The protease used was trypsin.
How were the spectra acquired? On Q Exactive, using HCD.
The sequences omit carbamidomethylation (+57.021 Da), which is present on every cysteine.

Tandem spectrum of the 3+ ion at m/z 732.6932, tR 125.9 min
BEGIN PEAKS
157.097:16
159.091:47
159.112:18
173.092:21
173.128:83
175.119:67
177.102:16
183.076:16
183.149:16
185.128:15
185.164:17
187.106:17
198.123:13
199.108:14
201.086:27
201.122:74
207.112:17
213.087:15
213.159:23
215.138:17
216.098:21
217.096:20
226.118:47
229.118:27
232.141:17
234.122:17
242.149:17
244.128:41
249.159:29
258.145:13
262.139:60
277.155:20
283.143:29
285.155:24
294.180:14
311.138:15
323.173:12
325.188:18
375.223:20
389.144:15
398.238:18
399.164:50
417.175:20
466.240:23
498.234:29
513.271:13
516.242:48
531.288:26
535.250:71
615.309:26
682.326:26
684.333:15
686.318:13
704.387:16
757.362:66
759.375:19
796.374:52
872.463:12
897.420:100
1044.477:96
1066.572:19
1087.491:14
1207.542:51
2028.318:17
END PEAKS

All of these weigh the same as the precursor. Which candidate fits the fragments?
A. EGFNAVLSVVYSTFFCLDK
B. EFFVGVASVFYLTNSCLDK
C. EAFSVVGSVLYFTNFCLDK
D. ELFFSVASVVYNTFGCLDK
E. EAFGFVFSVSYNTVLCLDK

Chosen: C (EAFSVVGSVLYFTNFCLDK).

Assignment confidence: 0.99
Fragment matches:
m/z 173.092: a2
m/z 183.076: b2-18
m/z 201.086: b2
m/z 244.128: y2-18
m/z 262.139: y2
m/z 375.223: y3
m/z 417.175: b4-18
m/z 516.242: b5-18
m/z 535.250: y4
m/z 615.309: b6-18
m/z 682.326: y5
m/z 759.375: b8-18
m/z 796.374: y6
m/z 897.420: y7
m/z 1044.477: y8
m/z 1207.542: y9